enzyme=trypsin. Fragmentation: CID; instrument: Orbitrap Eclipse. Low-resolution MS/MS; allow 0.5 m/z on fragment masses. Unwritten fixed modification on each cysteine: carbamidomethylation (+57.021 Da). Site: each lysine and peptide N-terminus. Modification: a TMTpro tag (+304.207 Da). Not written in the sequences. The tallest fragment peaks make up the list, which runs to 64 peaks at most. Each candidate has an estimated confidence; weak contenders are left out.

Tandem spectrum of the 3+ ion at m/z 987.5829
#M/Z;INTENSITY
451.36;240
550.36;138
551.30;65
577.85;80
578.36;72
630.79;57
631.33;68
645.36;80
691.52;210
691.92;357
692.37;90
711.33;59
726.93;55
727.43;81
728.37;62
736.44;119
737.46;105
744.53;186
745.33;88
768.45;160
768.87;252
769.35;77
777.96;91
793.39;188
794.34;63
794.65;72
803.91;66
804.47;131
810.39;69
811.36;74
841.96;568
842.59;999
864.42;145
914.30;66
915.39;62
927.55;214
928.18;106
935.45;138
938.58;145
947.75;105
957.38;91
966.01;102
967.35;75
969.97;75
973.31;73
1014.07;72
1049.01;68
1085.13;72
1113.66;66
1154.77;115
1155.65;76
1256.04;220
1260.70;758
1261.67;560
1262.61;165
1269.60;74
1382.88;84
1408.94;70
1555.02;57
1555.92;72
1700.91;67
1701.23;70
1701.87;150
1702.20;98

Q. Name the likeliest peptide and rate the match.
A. {"GVAIVPTLVNIATFPDLAAGGEVK": "very strong"}

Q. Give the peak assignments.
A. 1260.70 [y10], 841.96 [b14-H2O++], 1261.67 [y10 isotope], 691.92 [b11++], 451.36 [y1], 1256.04 [b23++], 793.39 [y5], 744.53 [b5], 768.45 [b13-H2O++], 864.42 [y6], 935.45 [y7], 550.36 [y2], 736.44 [y4], 1154.77 [b9], 957.38 [b16++], 777.96 [b13++], 645.36 [b4], 577.85 [b9++], 1155.65 [b9 isotope], 1014.07 [b17++], 1085.13 [b19++], 1700.91 [b14], 551.30 [y2 isotope], 794.34 [y5 isotope], 630.79 [y10++], 726.93 [b12++]

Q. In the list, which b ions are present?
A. b4, b5, b9, b11, b12, b13, b14, b16, b17, b19 and b23.

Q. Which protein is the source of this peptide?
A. Aminopeptidase YpdF (MP-, MA-, MS-, AP-, NP-specific) (KY5_1775c, A0A291Q5N2), residues 228 to 251.

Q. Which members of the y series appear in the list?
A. y1, y2, y4, y5, y6, y7 and y10.